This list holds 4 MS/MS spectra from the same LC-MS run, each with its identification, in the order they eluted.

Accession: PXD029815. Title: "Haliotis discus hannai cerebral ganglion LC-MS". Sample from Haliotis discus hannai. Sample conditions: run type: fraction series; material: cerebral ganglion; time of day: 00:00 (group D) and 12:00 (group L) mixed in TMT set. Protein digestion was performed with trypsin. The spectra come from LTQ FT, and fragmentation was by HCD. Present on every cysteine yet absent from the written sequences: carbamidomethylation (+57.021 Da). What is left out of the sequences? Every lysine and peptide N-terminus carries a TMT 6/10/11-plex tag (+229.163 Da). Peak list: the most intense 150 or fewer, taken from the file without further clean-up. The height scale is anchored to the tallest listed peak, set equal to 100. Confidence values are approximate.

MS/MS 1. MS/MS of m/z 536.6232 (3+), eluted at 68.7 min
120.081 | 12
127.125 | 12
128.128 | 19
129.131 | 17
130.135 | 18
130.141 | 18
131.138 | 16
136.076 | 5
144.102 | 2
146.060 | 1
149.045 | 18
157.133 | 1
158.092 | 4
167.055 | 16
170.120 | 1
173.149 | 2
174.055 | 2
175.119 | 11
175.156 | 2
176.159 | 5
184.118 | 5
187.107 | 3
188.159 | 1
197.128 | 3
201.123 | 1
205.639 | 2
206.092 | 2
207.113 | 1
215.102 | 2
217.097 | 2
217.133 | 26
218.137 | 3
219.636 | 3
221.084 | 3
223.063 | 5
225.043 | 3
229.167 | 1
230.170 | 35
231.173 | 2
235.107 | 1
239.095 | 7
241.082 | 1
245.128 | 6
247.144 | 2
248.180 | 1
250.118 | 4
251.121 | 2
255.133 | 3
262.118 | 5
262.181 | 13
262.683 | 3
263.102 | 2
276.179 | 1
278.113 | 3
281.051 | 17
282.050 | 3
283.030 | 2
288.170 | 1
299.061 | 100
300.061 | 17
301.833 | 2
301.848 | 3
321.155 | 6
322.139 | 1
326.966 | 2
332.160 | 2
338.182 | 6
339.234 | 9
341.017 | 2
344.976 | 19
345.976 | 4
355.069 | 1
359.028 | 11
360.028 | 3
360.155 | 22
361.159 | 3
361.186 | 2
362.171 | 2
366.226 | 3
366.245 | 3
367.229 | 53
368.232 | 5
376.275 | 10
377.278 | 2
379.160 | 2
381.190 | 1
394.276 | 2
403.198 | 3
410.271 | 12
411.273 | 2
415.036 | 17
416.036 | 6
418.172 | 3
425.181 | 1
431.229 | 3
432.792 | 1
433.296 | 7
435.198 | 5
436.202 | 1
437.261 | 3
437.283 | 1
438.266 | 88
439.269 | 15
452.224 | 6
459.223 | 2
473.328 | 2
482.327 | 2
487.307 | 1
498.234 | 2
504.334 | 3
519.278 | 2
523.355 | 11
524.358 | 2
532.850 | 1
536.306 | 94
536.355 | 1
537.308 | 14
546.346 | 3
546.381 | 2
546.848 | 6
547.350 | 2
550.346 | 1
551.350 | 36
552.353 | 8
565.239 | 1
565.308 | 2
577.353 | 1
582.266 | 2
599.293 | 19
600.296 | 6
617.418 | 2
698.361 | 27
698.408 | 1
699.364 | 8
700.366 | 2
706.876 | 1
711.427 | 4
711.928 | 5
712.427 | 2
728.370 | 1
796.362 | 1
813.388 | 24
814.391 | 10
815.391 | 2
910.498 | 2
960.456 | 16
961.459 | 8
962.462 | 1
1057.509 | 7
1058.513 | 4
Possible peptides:
1. HAIPFDVFNYR (confidence 99%)
Elemental formula: C74[13C]4H111N18[15N]O18
Marked peaks:
mz,ion
120.081,F immonium
127.125,tag reporter
128.128,tag reporter
129.131,tag reporter
130.135,tag reporter
130.141,tag reporter
131.138,tag reporter
136.076,Y immonium
158.092,y1-NH3+
175.119,y1+
184.118,b1++
187.107,internal DV-CO
215.102,internal DV
217.133,internal PF-CO
218.137,internal PF-CO iso1
219.636,b2++
230.170,tag ion
231.173,tag ion iso1
235.107,internal FD-CO
245.128,internal PF
247.144,internal VF
250.118,internal NY-CO
262.118,internal FN
263.102,internal FD
276.179,b3++
278.113,internal NY
321.155,y2-NH3+
338.182,y2+
339.234,a1+
360.155,internal PFD
361.159,internal PFD iso1
361.186,internal VFN
362.171,internal FDV
367.229,b1+
368.232,b1+ iso1
410.271,a2+
411.273,a2+ iso1
425.181,internal FNY
435.198,y3-NH3+
436.202,y3-NH3+ iso1
438.266,b2+
439.269,b2+ iso1
452.224,y3+
459.223,internal PFDV
523.355,a3+
524.358,a3+ iso1
551.350,b3+
552.353,b3+ iso1
582.266,y4-NH3+
599.293,y4+
600.296,y4+ iso1
698.361,y5+
699.364,y5+ iso1
700.366,y5+ iso2
796.362,y6-NH3+
813.388,y6+
814.391,y6+ iso1
815.391,y6+ iso2
910.498,b6+
960.456,y7+
961.459,y7+ iso1
962.462,y7+ iso2
1057.509,y8+
1058.513,y8+ iso1

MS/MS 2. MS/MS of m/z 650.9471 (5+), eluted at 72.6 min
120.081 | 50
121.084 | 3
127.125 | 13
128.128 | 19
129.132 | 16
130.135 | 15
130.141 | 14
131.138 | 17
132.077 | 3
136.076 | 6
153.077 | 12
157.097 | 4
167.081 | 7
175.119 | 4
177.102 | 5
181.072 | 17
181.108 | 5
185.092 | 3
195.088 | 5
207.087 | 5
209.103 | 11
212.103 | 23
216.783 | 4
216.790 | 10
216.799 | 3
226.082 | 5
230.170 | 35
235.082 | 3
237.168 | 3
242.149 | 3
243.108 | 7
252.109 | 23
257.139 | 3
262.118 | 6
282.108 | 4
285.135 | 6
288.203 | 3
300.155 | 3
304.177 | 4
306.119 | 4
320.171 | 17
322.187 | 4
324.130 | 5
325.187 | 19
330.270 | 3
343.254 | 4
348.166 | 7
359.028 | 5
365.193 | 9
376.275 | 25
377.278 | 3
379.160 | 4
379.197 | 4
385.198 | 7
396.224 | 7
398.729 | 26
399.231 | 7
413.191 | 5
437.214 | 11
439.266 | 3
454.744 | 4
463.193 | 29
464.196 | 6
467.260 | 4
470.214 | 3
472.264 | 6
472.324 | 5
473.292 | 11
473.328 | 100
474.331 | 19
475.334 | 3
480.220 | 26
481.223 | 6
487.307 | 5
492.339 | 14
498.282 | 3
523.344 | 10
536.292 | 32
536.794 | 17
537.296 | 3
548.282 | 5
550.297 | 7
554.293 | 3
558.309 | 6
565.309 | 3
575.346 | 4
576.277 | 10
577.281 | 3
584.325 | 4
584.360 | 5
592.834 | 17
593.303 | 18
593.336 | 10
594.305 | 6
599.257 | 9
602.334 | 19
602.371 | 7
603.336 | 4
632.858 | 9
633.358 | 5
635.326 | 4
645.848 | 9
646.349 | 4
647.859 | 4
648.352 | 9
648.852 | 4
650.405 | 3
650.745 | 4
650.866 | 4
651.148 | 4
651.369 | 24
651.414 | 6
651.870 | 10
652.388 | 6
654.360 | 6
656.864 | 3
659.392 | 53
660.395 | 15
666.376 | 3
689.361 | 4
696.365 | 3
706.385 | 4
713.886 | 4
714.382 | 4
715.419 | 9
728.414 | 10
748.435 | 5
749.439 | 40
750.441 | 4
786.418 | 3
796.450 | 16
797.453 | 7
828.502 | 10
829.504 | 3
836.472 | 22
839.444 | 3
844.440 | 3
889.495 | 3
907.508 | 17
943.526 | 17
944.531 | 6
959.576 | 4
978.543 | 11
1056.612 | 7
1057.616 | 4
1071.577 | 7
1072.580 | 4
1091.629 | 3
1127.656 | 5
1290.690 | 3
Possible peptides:
1. M(ox)GELQSDKTAGGFQQIAAFHGEPK (confidence 85%)
Elemental formula: C135[13C]12H231N34[15N]3O43S
Marked peaks:
mz,ion
120.081,F immonium
121.084,F immonium iso1
127.125,tag reporter
128.128,tag reporter
129.132,tag reporter
130.135,tag reporter
130.141,tag reporter
131.138,tag reporter
230.170,tag ion
237.168,y2++
262.118,internal GGF
300.155,internal GEL
306.119,internal HGE-H2O
324.130,internal HGE
376.275,y1+
377.278,y1+ iso1
398.729,y5++
399.231,y5++ iso1
413.191,internal AFHG
472.264,y6++
473.328,y2+
474.331,y2+ iso1
475.334,y2+ iso2
584.360,y3-H2O+
602.371,y3+
659.392,y4+
660.395,y4+ iso1
796.450,y5+
797.453,y5+ iso1
943.526,y6+
944.531,y6+ iso1

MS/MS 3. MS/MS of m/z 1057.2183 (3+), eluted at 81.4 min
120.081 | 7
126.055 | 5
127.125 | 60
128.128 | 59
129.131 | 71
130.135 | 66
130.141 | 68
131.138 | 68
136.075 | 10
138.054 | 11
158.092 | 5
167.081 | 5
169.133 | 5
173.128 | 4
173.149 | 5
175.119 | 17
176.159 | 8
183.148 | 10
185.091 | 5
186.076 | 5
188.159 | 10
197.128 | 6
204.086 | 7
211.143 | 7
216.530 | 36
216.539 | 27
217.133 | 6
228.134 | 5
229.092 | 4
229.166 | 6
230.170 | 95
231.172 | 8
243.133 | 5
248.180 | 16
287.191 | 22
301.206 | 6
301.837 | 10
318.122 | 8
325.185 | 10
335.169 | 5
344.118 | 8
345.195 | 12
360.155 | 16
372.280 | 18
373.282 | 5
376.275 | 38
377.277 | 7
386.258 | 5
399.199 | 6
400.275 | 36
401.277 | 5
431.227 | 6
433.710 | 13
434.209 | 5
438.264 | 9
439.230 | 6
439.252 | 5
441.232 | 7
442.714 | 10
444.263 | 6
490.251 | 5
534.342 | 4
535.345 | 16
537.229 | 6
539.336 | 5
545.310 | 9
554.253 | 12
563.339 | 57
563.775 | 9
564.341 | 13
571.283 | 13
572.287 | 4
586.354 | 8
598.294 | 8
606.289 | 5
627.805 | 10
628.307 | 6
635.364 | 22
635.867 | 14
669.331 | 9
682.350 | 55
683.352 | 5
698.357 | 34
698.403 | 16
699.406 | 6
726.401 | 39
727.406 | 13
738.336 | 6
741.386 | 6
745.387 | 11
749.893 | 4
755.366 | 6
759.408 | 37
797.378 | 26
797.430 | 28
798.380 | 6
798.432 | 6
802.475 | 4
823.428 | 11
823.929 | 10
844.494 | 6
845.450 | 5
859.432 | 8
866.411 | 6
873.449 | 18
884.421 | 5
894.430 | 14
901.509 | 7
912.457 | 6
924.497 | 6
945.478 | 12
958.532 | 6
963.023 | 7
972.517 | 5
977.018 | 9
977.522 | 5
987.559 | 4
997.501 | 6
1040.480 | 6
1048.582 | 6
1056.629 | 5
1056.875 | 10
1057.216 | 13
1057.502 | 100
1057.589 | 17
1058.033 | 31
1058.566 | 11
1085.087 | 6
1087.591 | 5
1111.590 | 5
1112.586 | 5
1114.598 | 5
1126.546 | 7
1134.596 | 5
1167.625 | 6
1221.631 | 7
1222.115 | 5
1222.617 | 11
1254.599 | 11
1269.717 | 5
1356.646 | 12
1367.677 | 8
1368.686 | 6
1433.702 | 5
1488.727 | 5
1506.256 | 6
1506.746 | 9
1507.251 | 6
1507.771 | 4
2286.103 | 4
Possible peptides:
1. AHCAQSIEQLPMKPFAFPSPLNNN (confidence 99%)
Elemental formula: C136[13C]8H223N35[15N]2O39S2
Marked peaks:
mz,ion
120.081,F immonium
127.125,tag reporter
128.128,tag reporter
129.131,tag reporter
130.135,tag reporter
130.141,tag reporter
131.138,tag reporter
229.092,y2-H2O+
230.170,tag ion
231.172,tag ion iso1
301.206,b1+
335.169,b4++
344.118,y3-NH3+
399.199,b5++
433.710,b6-H2O++
434.209,b6-H2O++ iso1
438.264,b2+
442.714,b6++
490.251,b7-H2O++
554.253,y5-NH3+
563.775,b8++
571.283,y5+
572.287,y5+ iso1
598.294,b3+
627.805,b9++
628.307,b9++ iso1
669.331,b4+
738.336,y7-NH3+
755.366,y7+
797.378,b5+
798.380,b5+ iso1
866.411,b6-H2O+
884.421,b6+
977.018,b13++
977.522,b13++ iso1
997.501,b7+
1057.216,p+++
1126.546,b8+
1134.596,b16++
1254.599,b9+
1367.677,b10+
1368.686,b10+ iso1

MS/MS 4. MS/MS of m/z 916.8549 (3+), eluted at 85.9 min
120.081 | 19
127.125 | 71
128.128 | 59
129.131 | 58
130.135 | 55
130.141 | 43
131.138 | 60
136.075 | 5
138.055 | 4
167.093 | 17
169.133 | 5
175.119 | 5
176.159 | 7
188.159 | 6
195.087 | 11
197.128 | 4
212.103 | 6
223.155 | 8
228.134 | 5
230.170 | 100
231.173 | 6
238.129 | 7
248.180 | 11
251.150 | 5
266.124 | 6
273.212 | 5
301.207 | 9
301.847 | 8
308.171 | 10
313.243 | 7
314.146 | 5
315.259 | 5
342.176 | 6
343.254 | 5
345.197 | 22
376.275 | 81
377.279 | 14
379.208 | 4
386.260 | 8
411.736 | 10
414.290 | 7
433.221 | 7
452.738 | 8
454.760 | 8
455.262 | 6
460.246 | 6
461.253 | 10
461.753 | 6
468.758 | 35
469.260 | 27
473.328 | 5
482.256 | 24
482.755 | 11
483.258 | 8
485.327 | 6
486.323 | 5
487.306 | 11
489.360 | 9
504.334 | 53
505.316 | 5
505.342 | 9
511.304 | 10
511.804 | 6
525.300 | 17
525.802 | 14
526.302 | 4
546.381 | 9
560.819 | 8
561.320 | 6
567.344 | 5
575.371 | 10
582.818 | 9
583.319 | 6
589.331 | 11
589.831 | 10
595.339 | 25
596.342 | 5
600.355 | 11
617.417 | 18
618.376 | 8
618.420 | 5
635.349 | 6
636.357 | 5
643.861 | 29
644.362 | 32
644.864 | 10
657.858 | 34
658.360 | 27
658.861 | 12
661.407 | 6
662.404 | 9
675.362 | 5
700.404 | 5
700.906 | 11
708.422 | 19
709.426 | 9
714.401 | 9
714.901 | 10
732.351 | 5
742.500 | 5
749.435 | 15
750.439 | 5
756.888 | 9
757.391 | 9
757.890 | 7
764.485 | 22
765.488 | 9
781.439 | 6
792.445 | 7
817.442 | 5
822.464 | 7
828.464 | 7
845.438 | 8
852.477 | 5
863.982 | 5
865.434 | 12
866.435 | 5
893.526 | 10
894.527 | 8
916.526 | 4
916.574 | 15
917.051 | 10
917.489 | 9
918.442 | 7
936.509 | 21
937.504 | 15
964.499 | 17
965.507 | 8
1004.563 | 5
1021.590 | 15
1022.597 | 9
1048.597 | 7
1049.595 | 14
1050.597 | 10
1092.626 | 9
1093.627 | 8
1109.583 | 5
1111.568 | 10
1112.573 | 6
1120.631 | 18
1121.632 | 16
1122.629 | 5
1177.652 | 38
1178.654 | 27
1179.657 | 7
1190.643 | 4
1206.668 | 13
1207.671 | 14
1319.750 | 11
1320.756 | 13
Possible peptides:
1. DHLINNLAGHIINAQEFIQK selected as M+2 (confidence 99%)
Elemental formula: C118[13C]8H202N32[15N]2O34
Marked peaks:
mz,ion
120.081,F immonium
127.125,tag reporter
128.128,tag reporter
129.131,tag reporter
130.135,tag reporter
130.141,tag reporter
131.138,tag reporter
167.093,internal GH-CO
195.087,internal GH
223.155,internal HL-CO
228.134,internal IN
230.170,tag ion
231.173,tag ion iso1
251.150,internal HL
266.124,internal AGH
308.171,internal GHI
314.146,internal NAQ
342.176,internal INN
345.197,b1+
376.275,y1+
377.279,y1+ iso1
379.208,internal LAGH
411.736,b5++
455.262,internal LINN
460.246,b6-NH3++
468.758,b6++
469.260,b6++ iso1
482.256,b2+
483.258,b2+ iso1
486.323,y2-H2O+
487.306,y2-NH3+
504.334,y2+
505.342,y2+ iso1
525.300,b7++
525.802,b7++ iso1
526.302,b7++ iso2
560.819,b8++
561.320,b8++ iso1
567.344,a3+
589.331,b9++
589.831,b9++ iso1
595.339,b3+
596.342,b3+ iso1
617.417,y3+
618.420,y3+ iso1
657.858,b10++
658.360,b10++ iso1
658.861,b10++ iso2
708.422,b4+
709.426,b4+ iso1
714.401,b11++
714.901,b11++ iso1
764.485,y4+
765.488,y4+ iso1
822.464,b5+
893.526,y5+
894.527,y5+ iso1
936.509,b6+
1004.563,y6-NH3+
1021.590,y6+
1022.597,y6+ iso1
1049.595,b7+
1050.597,b7+ iso1
1092.626,y7+
1093.627,y7+ iso1
1120.631,b8+
1121.632,b8+ iso1
1122.629,b8+ iso2
1177.652,b9+
1178.654,b9+ iso1
1179.657,b9+ iso2
1206.668,y8+
1207.671,y8+ iso1
1319.750,y9+
1320.756,y9+ iso1